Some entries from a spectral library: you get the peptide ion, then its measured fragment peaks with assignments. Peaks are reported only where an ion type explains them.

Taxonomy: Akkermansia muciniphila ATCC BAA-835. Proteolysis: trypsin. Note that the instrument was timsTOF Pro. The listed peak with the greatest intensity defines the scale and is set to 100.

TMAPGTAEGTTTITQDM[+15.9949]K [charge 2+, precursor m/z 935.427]
294.150 = 2 = y2
304.134 = 6 = b3
409.172 = 5 = y3
537.229 = 2 = y4
559.257 = 3 = b6
612.270 = 2 = b7-H2O
630.281 = 4 = b7
638.275 = 15 = y5
751.355 = 1 = y6
759.331 = 4 = b8
810.377 = 2 = y16-H2O++
926.926 = 3 = p-NH3++
953.450 = 2 = y8
1111.521 = 2 = y10
1119.514 = 1 = b12
1502.725 = 13 = y15-CH4SO
1548.724 = 4 = y15-H2O
1566.725 = 100 = y15
1637.763 = 42 = y16
1869.850 = 87 = p
Posterior probability: 0.99

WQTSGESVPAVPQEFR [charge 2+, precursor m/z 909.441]
315.143 = 5 = b2
416.193 = 2 = b3
451.226 = 1 = y3
560.244 = 2 = b5
579.286 = 1 = y4
676.338 = 39 = y5
689.286 = 4 = b6
758.305 = 2 = b7-H2O
775.405 = 3 = y6
776.317 = 2 = b7
846.439 = 1 = y7
847.392 = 1 = a8
857.375 = 10 = b8-H2O
875.386 = 14 = b8
943.496 = 27 = y8
1042.563 = 2 = y9
1043.472 = 2 = b10
1124.533 = 1 = b11-H2O
1129.601 = 2 = y10
1142.547 = 7 = b11
1817.876 = 100 = p
Posterior probability: 0.99

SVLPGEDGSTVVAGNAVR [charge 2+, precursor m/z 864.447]
345.222 = 3 = y3
516.283 = 6 = y5
583.309 = 3 = b6
587.323 = 6 = y6
686.394 = 5 = y7
698.332 = 2 = b7
785.459 = 3 = y8
1042.495 = 2 = b11
1428.702 = 100 = y15
1541.782 = 25 = y16
1727.875 = 87 = p
Posterior probability: 0.99